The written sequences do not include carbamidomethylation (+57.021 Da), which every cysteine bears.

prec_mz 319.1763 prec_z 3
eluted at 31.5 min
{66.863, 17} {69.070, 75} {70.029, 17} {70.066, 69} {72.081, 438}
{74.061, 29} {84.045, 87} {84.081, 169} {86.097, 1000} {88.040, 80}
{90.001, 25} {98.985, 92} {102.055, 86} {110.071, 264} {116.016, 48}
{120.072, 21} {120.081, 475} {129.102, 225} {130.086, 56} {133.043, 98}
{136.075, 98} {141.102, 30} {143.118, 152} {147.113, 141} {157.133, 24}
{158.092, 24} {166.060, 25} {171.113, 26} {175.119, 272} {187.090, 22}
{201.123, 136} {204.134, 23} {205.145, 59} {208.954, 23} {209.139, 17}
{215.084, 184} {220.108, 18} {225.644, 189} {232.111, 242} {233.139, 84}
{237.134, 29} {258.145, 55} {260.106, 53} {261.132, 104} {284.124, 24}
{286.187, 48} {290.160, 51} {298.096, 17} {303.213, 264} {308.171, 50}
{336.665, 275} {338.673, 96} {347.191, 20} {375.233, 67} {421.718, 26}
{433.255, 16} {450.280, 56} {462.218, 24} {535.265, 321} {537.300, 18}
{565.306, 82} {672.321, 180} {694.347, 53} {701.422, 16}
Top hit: IAVHCTVR
Confidence in the match: firm
Mods: only the fixed ones
Monoisotopic mass: 954.5069 Da
Mass error: +0.2 ppm
Share of listed intensity explained: 48%
Bonds covered: 5 of 7
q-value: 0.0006
Precursor neutral mass: 954.507 Da
Order not fixed by the main ion series: A2-V3, T6-V7
Peak identities: 72.081 (V immonium); 74.061 (T immonium); 86.097 (L/I immonium); 110.071 (H immonium); 133.043 (C(cam) immonium); 143.118 (int AV-CO); 157.133 (a(2)); 158.092 (y(1)-NH3); 171.113 (int AV); 175.119 (y(1)); 201.123 (int TV); 209.139 (int VH-CO); 237.134 (int VH); 298.096 (int HC); 308.171 (int AVH); 336.665 (y(5)²⁺); 375.233 (y(3)); 421.718 (y(7)²⁺); 535.265 (y(4)); 672.321 (y(5))

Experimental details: Enzymatic digestion was performed using trypsin. The instrument in this experiment was Q Exactive Plus.